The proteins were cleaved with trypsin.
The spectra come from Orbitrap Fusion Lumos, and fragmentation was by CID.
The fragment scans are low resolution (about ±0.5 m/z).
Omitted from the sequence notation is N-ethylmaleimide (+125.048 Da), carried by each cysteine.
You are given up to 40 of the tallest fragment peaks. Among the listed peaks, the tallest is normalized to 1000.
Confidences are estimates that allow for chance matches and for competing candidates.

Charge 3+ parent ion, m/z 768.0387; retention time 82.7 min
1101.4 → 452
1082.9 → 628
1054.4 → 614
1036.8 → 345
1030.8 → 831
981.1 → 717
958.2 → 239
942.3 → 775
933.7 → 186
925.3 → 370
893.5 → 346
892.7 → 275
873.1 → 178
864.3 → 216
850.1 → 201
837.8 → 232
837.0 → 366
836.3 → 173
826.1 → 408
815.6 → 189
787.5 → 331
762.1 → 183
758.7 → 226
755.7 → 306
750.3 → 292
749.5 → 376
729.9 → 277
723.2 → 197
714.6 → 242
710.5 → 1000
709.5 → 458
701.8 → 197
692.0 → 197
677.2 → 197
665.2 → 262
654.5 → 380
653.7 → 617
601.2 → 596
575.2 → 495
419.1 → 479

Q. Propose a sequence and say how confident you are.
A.
#1 HGFTNATDAADYLVNHGVPFR | 0.99

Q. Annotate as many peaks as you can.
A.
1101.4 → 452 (b11)
1082.9 → 628 (y20 2+)
1054.4 → 614 (y19 2+)
1036.8 → 345 (?)
1030.8 → 831 (?)
981.1 → 717 (y18 2+)
958.2 → 239 (?)
942.3 → 775 (b18 2+)
933.7 → 186 (?)
925.3 → 370 (y8)
893.5 → 346 (?)
892.7 → 275 (b17 2+)
873.1 → 178 (?)
864.3 → 216 (b16 2+ or y16-H2O 2+)
850.1 → 201 (?)
837.8 → 232 (?)
837.0 → 366 (?)
836.3 → 173 (?)
826.1 → 408 (y7)
815.6 → 189 (?)
787.5 → 331 (y14 2+)
762.1 → 183 (prec-H2O 3+)
758.7 → 226 (?)
755.7 → 306 (?)
750.3 → 292 (?)
749.5 → 376 (?)
729.9 → 277 (y13 2+ or b14-H2O 2+)
723.2 → 197 (?)
714.6 → 242 (?)
710.5 → 1000 (?)
709.5 → 458 (?)
701.8 → 197 (?)
692.0 → 197 (?)
677.2 → 197 (?)
665.2 → 262 (?)
654.5 → 380 (?)
653.7 → 617 (?)
601.2 → 596 (y10 2+)
575.2 → 495 (y5)
419.1 → 479 (y3)

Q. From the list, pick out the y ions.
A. y3, y5, y7, y8, y10, y14, y18, y19 and y20.